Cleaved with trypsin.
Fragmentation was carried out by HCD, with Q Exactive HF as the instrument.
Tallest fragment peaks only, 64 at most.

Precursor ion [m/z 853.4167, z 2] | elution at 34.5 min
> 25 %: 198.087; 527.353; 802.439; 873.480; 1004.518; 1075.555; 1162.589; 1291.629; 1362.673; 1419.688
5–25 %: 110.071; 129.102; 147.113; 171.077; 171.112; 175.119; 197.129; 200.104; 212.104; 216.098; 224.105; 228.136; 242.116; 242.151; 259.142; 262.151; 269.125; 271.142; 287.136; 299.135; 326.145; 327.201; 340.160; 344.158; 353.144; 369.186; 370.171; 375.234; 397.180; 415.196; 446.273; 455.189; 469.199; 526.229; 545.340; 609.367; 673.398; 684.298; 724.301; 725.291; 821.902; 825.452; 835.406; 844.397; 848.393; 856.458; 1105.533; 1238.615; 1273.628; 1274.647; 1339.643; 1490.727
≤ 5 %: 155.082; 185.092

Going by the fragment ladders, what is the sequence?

The uncharged mass of the precursor at m/z 853.4167 (2+) is 1704.819 Da.

y ions in order from the C-terminus, measured from water plus a proton (19.018):
y1 175.119: +156.101 = R
y2 262.151: +87.032 = S
y3 375.234: +113.083 = L/I
y4 446.273: +71.039 = A
y5 545.340: +99.067 = V
y6 673.398: +128.058 = Q
y7 802.439: +129.041 = E
y8 873.480: +71.041 = A
y9 1004.518: +131.038 = M
y10 1075.555: +71.037 = A
y11 1162.589: +87.034 = S
y12 1291.629: +129.040 = E
y13 1362.673: +71.044 = A
y14 1419.688: +57.015 = G
y15 1490.727: +71.039 = A
From the last y ion to the whole peptide (MH+): 215.10 = a mass that would fit N + T, or Q + S

b ladder as read from the N-terminus, with a proton (1.007) as the base:
b ion 216.098: +215.091 = a mass that would fit N + T, or Q + S
b ion 287.136: +71.038 = A
b ion 344.158: +57.022 = G
b ion 415.196: +71.038 = A

The steps fix [215.091]AGAESAMAEQVALSR, where a mass stands for residues that they leave open. Read L as L or I.

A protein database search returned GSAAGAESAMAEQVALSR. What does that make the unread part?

215.091 Da is GSA, whose residues add up to 215.091.
Whole peptide: calculated 1704.810 Da, measured 1704.819.

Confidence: 99%
Annotated peaks:
y11 1162.589
y9 1004.518
y12 1291.629
y14 1419.688
y8 873.480
y10 1075.555
b3-H2O 198.087
y13 1362.673
y7 802.439
y4 446.273
y6 673.398
b3 216.098
y1 175.119
b6-H2O 397.180
y2 262.151
b6 415.196
y5 545.340
b4-H2O 269.125
y3 375.234
b7-H2O 526.229
internal QV 228.136
y12-H2O 1273.628
internal AAG 200.104
b5-H2O 326.145
y15 1490.727
b4 287.136
a4 259.142
internal VA 171.112
b5 344.158
b9-H2O 684.298
internal AAGA 271.142
y8-NH3 856.458